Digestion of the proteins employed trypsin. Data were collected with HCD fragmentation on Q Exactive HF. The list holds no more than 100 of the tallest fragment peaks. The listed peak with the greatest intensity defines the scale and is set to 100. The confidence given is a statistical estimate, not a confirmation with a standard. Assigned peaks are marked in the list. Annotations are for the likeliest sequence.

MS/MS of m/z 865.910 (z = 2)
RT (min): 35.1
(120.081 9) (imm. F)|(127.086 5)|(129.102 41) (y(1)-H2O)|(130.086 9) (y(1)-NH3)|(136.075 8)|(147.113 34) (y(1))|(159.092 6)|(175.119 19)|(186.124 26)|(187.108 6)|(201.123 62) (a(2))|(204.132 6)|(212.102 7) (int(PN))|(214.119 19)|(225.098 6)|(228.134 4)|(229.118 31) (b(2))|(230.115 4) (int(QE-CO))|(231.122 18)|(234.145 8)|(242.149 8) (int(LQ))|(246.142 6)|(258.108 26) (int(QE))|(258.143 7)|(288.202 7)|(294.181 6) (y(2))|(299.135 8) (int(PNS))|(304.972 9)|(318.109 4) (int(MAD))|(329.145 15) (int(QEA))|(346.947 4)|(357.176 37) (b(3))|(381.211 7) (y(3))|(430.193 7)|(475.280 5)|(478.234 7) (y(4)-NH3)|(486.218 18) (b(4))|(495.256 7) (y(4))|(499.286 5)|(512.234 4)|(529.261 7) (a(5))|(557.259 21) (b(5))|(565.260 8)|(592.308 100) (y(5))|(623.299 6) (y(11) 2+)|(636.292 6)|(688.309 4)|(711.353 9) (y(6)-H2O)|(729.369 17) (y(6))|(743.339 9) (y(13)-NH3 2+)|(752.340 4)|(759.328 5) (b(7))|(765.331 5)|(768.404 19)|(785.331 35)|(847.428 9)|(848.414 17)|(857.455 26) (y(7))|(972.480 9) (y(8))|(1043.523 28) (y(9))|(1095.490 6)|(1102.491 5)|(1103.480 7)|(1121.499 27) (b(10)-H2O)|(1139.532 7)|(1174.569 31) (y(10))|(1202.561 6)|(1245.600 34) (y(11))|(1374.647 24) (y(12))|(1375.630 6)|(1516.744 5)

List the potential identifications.
DLQEAMADKHPNSFK (confidence 0.99)

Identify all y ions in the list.
y1, y2, y3, y4, y5, y6, y7, y8, y9, y10, y11 and y12.